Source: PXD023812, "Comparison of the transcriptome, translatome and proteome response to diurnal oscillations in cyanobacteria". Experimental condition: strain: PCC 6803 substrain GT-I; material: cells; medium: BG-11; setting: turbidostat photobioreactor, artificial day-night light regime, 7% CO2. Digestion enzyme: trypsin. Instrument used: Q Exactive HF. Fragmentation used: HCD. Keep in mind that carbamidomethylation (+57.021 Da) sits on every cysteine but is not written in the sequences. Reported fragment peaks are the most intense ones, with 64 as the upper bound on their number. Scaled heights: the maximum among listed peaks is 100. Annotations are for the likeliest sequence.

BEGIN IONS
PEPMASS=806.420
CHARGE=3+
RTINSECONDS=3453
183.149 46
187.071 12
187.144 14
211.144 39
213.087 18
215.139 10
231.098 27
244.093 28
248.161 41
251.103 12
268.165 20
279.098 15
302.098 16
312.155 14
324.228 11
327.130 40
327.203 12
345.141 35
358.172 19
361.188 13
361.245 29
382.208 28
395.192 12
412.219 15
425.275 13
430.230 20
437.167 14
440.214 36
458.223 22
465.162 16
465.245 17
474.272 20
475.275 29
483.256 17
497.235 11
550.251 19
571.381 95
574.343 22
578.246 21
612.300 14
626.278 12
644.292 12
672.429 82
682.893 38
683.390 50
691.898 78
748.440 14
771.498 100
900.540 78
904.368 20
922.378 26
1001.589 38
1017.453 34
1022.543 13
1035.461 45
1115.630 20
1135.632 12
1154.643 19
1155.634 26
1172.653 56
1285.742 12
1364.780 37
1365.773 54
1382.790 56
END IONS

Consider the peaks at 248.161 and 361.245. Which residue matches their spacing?
Delta = 113.084; match: leucine or isoleucine (L/I) (residue mass 113.084).

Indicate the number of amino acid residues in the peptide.
23 amino acid residues.

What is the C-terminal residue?
K (lysine).

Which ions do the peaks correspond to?
248.161 is y2, 361.245 is y3, 571.381 is y5, 672.429 is y6, 771.498 is y7, 900.540 is y8, 1001.589 is y9, 1115.630 is y10, 1172.653 is y11, 1285.742 is y12, 1382.790 is y13, 691.898 is y13++, 748.440 is y14++, 244.093 is b3, 345.141 is b4, 458.223 is b5, 644.292 is b7, 922.378 is b9, 1035.461 is b10, 1154.643 is y11-H2O, 1155.634 is y11-NH3, 1364.780 is y13-H2O, 1365.773 is y13-NH3, 682.893 is y13-H2O++, 683.390 is y13-NH3++, 327.130 is b4-H2O, 440.214 is b5-H2O, 497.235 is b6-H2O, 626.278 is b7-H2O, 904.368 is b9-H2O, 1017.453 is b10-H2O, 430.230 is a5, 183.149 is internal LP-CO, 187.071 is internal GE, 187.144 is internal TL-CO, 211.144 is internal LP, 213.087 is internal ET-H2O, 215.139 is internal TL, 231.098 is internal ET, 251.103 is internal DY-CO, 268.165 is internal PLG, 279.098 is internal DY, 302.098 is internal GED, 324.228 is internal LPL, 382.208 is internal PLGN, 425.275 is internal TPII, 465.162 is internal GEDY, 483.256 is internal PLGNT, 612.300 is internal PLGNTE

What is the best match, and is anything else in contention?
GGETLGEDYLPLGNTEVTPIITK
Match confidence: confident, 99%

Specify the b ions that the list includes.
b3, b4, b5, b7, b9 and b10.